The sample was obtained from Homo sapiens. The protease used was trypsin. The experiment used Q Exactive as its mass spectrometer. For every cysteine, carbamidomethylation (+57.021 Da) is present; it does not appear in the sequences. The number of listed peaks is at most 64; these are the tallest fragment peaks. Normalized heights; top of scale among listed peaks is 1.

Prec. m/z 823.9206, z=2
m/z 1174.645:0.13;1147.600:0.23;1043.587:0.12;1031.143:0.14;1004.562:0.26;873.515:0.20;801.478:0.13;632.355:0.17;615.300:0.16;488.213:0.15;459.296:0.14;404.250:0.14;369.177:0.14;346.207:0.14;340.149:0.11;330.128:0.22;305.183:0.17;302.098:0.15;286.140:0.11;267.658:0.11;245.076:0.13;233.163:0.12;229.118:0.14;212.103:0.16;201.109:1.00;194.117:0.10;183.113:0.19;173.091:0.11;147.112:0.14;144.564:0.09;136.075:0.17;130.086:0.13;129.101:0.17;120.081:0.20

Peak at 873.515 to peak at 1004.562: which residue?
Gap: 131.047 | Match: methionine (M) | Residue mass: 131.040

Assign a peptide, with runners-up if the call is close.
EVEDGLMLQDLVSAK
ID confidence: 0.99
Also possible: none

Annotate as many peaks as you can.
147.112  y(1)
305.183  y(3)
404.250  y(4)
632.355  y(6)
873.515  y(8)
1004.562  y(9)
1174.645  y(11)
229.118  b(2)
129.101  y(1)-H2O
130.086  y(1)-NH3
340.149  b(3)-H2O
286.140  int DGL
302.098  int EDG

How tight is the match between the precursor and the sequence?
The calculated m/z comes out at 823.9189, for an error of +2.0 ppm.